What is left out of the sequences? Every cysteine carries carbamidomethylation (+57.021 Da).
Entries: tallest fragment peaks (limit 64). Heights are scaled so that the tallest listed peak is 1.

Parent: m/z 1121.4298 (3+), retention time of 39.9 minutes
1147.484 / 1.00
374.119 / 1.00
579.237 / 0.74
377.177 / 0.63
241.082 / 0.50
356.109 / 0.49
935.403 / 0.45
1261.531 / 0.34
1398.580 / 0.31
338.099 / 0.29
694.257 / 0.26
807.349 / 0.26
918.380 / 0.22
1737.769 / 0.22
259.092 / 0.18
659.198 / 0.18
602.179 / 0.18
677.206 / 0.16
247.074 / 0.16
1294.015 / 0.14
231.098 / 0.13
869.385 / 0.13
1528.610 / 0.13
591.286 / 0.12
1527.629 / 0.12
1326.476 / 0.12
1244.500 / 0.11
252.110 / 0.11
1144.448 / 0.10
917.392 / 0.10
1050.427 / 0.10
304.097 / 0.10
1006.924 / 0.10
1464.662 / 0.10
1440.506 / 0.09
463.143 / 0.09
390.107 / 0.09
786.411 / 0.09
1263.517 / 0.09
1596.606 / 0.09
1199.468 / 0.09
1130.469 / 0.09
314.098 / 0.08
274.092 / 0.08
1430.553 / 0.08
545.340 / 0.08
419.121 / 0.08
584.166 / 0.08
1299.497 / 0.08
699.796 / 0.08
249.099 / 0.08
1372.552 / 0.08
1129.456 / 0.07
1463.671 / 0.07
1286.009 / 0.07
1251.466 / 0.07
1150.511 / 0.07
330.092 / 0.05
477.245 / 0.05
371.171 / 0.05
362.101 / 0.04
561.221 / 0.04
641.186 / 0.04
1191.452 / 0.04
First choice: [Acetyl]-DTDMDGVGDQCDNCPLEHNPDQLDSDSDR
Certainty: 99%
Formula: C129H196N40O60S3
Theoretical neutral mass: 3361.2678 Da
Precursor error: -0.1 ppm
Intensity explained: 79%
Peak identities:
m/z 1147.484: y10
m/z 374.119: b3
m/z 579.237: y5
m/z 377.177: y3
m/z 241.082: b2-H2O
m/z 356.109: b3-H2O
m/z 935.403: y8
m/z 1261.531: y11
m/z 1398.580: y12
m/z 694.257: y6
m/z 807.349: y7
m/z 918.380: y8-NH3
m/z 1737.769: y15
m/z 259.092: b2
m/z 659.198: b6-H2O
m/z 602.179: b5-H2O
m/z 677.206: b6
m/z 247.074: internal DM
m/z 1294.015: y22 2+
m/z 231.098: a2
m/z 869.385: y15 2+
m/z 591.286: internal PLEHN
m/z 1527.629: y13
m/z 1244.500: y11-NH3
m/z 252.110: internal HN
m/z 917.392: y8-H2O
m/z 1050.427: y9
m/z 304.097: internal MDG
m/z 390.107: internal CDN
m/z 1199.468: y20-NH3 2+
m/z 1130.469: y10-NH3
m/z 419.121: internal DMDG
m/z 699.796: y12 2+
m/z 477.245: internal PLEH
m/z 371.171: internal CPL
m/z 362.101: internal DMD
m/z 561.221: y5-H2O

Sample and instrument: The sample was taken from Homo sapiens. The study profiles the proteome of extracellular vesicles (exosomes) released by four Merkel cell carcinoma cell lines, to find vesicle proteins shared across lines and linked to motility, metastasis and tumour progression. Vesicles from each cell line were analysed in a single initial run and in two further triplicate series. Experimental condition: health: Merkel cell carcinoma; material: extracellular vesicles (exosomes) from cell culture; strain: MCC13. Digestion: trypsin. The experiment used HCD for fragmentation.